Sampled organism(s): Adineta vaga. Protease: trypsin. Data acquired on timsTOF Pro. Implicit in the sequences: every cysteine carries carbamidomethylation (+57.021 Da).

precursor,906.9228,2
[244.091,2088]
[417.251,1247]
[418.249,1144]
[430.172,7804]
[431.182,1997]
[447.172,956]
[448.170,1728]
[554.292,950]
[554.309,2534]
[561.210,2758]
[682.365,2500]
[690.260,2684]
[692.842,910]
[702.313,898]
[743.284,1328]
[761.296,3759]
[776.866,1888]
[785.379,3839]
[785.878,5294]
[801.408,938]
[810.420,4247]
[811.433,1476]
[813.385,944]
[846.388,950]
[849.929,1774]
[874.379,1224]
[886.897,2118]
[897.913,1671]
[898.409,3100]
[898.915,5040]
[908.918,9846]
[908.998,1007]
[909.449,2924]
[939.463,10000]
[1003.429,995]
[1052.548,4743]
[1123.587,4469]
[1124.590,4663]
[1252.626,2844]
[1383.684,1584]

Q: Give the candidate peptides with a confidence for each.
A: NEWMEAIEQQHLER 99%

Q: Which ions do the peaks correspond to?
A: y7 939.463 | b3 430.172 | y12^2+i 785.878 | p-17^2+i 898.915 | y8 1052.548 | y9+i 1124.590 | y9 1123.587 | y6 810.420 | y12^2 785.379 | b6 761.296 | p-17^2 898.409 | y10 1252.626 | b4 561.210 | b5 690.260 | y4 554.309 | y5 682.365 | b2 244.091 | y12-17^2 776.866 | p-18^2 897.913 | y11 1383.684 | b6-18 743.284 | y3 417.251 | b7 874.379 | b8 1003.429 | internal EWM 447.172 | a7 846.388

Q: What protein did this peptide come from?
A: CTLH domain-containing protein (OKA104_LOCUS13379, A0A813QL17, Adineta steineri), residues 44 to 57; it is shared, with other genes numbering 2.

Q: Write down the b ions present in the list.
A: b2, b3, b4, b5, b6, b7 and b8.

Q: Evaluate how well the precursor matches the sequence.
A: Calculated m/z 906.9203 implies an error of +2.7 ppm.